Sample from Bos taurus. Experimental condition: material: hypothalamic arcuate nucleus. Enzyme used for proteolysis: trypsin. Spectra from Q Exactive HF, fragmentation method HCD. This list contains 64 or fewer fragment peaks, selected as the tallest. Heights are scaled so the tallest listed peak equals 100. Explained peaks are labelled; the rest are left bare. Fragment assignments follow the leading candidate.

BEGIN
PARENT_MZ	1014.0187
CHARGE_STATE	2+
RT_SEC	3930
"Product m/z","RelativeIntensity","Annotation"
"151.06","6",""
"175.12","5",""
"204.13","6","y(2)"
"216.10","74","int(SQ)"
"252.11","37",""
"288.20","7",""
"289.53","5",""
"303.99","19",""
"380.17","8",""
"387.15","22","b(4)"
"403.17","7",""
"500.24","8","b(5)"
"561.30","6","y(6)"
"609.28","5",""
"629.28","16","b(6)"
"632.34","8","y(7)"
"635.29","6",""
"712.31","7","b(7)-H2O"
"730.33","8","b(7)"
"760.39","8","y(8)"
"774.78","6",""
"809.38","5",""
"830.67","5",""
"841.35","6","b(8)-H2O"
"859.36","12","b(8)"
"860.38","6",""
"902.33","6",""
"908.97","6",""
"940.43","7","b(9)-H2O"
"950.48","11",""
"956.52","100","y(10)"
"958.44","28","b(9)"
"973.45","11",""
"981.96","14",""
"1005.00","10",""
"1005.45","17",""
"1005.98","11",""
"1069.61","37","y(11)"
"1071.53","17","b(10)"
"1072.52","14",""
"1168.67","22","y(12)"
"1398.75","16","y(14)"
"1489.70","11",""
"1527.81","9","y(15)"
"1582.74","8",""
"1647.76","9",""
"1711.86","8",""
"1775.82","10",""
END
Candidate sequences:
1. PSSDLETEVLPVQASQAAGK, probability 99%
Mods: none | Elemental formula: C86H143N23O33 | Calculated monoisotopic mass: 2026.0219 Da | Precursor mass error: +0.5 ppm | Bond coverage: 11 of 19 | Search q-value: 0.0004 | Measured neutral mass: 2026.023 Da